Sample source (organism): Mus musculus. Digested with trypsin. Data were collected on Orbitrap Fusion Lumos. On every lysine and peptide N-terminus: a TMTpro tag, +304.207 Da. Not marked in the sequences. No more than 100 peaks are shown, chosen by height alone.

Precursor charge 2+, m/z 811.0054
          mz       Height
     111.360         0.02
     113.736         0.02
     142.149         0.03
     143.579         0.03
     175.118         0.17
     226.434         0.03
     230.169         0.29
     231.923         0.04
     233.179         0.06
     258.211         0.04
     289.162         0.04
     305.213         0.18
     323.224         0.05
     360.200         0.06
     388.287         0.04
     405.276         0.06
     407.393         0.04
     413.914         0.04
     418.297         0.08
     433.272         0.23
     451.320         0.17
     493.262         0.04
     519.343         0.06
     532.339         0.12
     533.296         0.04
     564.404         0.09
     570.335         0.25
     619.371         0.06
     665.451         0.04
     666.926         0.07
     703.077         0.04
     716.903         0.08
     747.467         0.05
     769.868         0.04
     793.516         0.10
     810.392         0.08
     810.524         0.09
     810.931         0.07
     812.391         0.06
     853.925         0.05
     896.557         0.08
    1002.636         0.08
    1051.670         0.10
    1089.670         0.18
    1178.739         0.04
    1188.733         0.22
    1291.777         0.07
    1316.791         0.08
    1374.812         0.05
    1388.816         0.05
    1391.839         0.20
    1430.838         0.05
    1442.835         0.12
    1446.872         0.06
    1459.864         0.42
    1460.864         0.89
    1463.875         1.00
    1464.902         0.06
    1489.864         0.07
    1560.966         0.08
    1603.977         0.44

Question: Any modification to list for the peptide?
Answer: No.

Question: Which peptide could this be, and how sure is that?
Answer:
1) QVSKPLANR	0.99

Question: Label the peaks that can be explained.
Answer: 175.118 -> y1, 289.162 -> y2, 305.213 -> cleaved tag, 360.200 -> y3, 405.276 -> a1, 433.272 -> b1, 532.339 -> b2, 570.335 -> y5, 619.371 -> b3, 666.926 -> b7++, 1002.636 -> y6, 1051.670 -> b4, 1089.670 -> y7, 1188.733 -> y8

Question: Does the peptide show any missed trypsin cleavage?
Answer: Zero.

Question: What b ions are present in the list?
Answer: b1, b2, b3, b4 and b7.